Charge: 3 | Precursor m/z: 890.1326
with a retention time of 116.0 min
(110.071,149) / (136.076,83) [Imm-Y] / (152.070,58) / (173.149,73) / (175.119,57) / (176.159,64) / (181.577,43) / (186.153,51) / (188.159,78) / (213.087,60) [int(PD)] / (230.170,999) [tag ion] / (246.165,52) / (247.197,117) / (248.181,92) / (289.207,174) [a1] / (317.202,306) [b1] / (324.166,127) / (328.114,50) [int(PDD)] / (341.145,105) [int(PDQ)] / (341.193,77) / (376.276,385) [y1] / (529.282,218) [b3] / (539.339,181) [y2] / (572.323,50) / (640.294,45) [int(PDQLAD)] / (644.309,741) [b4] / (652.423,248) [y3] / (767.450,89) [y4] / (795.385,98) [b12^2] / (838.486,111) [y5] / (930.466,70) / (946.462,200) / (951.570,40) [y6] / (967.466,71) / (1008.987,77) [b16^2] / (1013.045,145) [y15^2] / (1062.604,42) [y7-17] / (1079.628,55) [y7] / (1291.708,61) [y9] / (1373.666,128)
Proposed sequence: [TMT6plex]-SPDDP[Oxidation]SRYITPDQLADLYK[TMT6plex] [tentative, 40%] / [TMT6plex]-SPDDPSRYITP[Oxidation]DQLADLYK[TMT6plex] [doubtful, 15%] / anything else [tentative, 45%]
The site of the modification is ambiguous.
Observed mass: 2667.376 Da

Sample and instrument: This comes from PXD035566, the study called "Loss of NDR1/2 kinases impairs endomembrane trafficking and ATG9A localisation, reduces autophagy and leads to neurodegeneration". Species of origin: Mus musculus. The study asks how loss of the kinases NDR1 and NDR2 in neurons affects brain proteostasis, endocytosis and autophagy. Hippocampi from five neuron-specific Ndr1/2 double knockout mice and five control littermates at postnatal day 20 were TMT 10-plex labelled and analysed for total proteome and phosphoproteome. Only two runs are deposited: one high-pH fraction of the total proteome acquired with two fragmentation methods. Sample details: strain: C57BL/6J background; material: hippocampus; time: postnatal day 20; extract: total proteome (phospho-enrichment flow-through), high-pH reversed-phase fraction; tmt mix: 5 control and 5 Ndr1/2 double knockout hippocampi; fraction: high-pH fraction 4. Protein cleavage by trypsin. Recorded with HCD fragmentation (instrument: Orbitrap Eclipse).